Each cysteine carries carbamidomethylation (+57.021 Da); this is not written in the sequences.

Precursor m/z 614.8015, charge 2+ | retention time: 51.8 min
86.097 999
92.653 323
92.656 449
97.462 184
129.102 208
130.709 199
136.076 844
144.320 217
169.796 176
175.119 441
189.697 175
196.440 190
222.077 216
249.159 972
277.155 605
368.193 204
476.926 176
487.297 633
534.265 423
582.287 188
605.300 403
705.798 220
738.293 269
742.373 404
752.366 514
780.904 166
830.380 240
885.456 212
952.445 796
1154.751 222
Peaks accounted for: 175.119: y1; 534.265: y5; 605.300: y6; 752.366: y7; 952.445: y9; 277.155: b2; 249.159: a2; 86.097: immonium L/I; 136.076: immonium Y
Assignment: YLAEFATGNSR
Assignment confidence: high, 99%
Other candidates: n/a
Modifications: none; Formula: C54H81N15O18; Monoisotopic mass: 1227.5884 Da; Explained intensity: 53%; Bonds covered: 5 of 10; Protein: 14-3-3 protein epsilon (YWHAE, A0A671U3Q7); Residues whose order the peaks leave open: Y1-L2, A3-E4, T7-S10

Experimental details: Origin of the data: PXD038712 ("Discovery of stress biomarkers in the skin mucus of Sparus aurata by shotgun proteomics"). Sample species: Sparus aurata. The sample: material: skin mucus; treatment: hypoxia. For digestion, trypsin was used. Instrument for these spectra: Q Exactive.